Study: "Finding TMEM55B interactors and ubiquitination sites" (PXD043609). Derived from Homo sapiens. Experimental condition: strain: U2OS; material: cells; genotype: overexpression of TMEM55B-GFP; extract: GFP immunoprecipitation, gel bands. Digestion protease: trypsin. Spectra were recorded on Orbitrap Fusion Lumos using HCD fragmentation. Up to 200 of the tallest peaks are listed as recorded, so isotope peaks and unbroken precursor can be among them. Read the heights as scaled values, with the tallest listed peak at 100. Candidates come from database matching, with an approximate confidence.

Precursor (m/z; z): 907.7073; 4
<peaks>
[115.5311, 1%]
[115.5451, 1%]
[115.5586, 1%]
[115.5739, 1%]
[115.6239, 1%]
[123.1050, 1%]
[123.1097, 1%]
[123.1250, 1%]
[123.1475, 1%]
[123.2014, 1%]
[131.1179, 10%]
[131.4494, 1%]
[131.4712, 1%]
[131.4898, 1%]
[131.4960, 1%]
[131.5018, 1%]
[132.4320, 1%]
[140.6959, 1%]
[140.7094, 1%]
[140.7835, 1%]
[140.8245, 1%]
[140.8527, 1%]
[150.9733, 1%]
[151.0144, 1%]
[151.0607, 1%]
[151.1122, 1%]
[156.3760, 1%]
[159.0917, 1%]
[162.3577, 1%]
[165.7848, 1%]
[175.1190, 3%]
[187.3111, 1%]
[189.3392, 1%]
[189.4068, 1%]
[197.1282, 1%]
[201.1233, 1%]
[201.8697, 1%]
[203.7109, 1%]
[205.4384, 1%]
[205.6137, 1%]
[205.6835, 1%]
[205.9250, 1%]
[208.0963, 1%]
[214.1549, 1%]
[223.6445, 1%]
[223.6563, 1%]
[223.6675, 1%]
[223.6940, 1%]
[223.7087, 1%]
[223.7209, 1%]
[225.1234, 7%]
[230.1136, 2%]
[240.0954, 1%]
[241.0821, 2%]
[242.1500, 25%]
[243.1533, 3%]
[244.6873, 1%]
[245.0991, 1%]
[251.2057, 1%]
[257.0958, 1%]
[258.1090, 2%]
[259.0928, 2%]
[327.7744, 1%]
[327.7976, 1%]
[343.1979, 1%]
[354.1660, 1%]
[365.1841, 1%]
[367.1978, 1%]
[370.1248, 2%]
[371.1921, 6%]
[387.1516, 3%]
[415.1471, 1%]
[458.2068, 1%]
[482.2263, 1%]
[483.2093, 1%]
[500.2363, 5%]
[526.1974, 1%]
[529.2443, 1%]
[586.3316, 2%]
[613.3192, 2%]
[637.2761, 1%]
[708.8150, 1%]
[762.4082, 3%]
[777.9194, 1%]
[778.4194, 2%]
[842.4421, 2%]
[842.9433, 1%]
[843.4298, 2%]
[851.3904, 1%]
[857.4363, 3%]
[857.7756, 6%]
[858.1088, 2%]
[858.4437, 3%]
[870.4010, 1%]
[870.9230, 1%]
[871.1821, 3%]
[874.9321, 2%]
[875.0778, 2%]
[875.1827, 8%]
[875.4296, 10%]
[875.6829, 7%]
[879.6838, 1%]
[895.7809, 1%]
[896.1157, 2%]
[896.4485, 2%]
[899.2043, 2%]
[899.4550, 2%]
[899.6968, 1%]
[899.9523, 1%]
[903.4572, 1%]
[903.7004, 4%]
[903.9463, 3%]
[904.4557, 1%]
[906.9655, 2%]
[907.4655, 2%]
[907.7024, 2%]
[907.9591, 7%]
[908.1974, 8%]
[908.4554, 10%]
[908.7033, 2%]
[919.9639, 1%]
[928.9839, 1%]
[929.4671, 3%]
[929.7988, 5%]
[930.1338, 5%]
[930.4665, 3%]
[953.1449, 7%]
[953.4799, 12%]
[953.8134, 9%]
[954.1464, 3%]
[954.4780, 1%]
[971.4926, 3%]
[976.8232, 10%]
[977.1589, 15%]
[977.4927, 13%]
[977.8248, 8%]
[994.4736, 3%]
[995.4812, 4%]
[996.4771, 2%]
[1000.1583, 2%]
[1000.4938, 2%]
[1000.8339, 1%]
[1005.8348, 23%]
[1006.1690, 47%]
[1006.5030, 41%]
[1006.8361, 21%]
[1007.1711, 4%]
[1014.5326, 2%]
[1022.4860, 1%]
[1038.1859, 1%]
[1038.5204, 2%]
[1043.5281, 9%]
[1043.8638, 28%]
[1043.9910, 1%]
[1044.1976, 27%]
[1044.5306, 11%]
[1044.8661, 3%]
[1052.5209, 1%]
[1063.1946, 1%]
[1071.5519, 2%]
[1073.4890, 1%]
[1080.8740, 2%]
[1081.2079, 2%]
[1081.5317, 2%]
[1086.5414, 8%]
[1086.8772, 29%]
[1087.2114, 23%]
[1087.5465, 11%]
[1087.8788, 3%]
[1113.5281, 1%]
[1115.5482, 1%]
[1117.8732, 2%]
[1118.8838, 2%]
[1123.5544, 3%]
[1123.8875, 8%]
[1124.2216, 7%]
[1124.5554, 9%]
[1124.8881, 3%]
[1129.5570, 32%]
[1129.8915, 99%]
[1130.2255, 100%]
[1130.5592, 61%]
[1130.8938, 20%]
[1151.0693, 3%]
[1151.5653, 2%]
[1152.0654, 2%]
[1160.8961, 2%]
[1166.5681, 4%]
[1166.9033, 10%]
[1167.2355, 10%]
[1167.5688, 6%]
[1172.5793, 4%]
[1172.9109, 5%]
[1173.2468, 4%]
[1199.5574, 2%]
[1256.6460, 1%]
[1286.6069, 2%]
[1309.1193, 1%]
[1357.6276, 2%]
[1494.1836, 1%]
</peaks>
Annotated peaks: y1 = 175.1190 | a2 = 214.1549 | b2-NH3 = 225.1234 | int SAA = 230.1136 | b2 = 242.1500 | b2 isotope = 243.1533 | a3 = 343.1979 | b3-NH3 = 354.1660 | b3 = 371.1921 | int QEE = 387.1516 | b4-H2O = 482.2263 | b4-NH3 = 483.2093 | b4 = 500.2363 | b5 = 613.3192 | y12 2+ = 777.9194 | y12 2+ isotope = 778.4194 | y13 2+ = 842.4421 | y13 2+ isotope = 842.9433 | y20 3+ = 857.4363 | y20 3+ isotope = 857.7756 | y20 3+ 2nd isotope = 858.1088 | y20 3+ 3rd isotope = 858.4437 | y21 3+ = 895.7809 | y21 3+ isotope = 896.1157 | y21 3+ 2nd isotope = 896.4485 | p-NH3 4+ = 903.4572 | p-NH3 4+ isotope = 903.7004 | p-NH3 4+ 2nd isotope = 903.9463 | p 4+ = 907.7024 | y22 3+ = 929.4671 | y22 3+ isotope = 929.7988 | y22 3+ 2nd isotope = 930.1338 | y22 3+ 3rd isotope = 930.4665 | y23 3+ = 953.1449 | y23 3+ isotope = 953.4799 | y23 3+ 2nd isotope = 953.8134 | y23 3+ 3rd isotope = 954.1464 | y24 3+ = 976.8232 | y24 3+ isotope = 977.1589 | y24 3+ 2nd isotope = 977.4927 | y24 3+ 3rd isotope = 977.8248 | b25 3+ = 995.4812 | y25 3+ = 1005.8348 | y25 3+ isotope = 1006.1690 | y25 3+ 2nd isotope = 1006.5030 | y25 3+ 3rd isotope = 1006.8361 | y26 3+ = 1043.5281 | y26 3+ isotope = 1043.8638 | y26 3+ 2nd isotope = 1044.1976 | y26 3+ 3rd isotope = 1044.5306 | y27 3+ = 1086.5414 | y27 3+ isotope = 1086.8772 | y27 3+ 2nd isotope = 1087.2114 | y27 3+ 3rd isotope = 1087.5465 | y28 3+ = 1129.5570 | y28 3+ isotope = 1129.8915 | y28 3+ 2nd isotope = 1130.2255 | y28 3+ 3rd isotope = 1130.5592 | y18 2+ = 1151.0693 | y18 2+ isotope = 1151.5653 | y18 2+ 2nd isotope = 1152.0654
Likeliest peptide: LQEELSAATDRIC[Carbamidomethyl]SLQEEQQQLREQNELIR
Match probability: 90%
Other candidates: nothing close
Modified residues: carbamidomethylation on C13
Elemental formula: C149H251N47O56S
Monoisotopic mass: 3626.7959 Da
Precursor error: +1.2 ppm
Backbone bonds with an ion: 14 of 29
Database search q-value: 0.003
Protein match: RUN and FYVE domain-containing protein 1 (RUFY1, Q96T51)
Location: 339-368
Species: Homo sapiens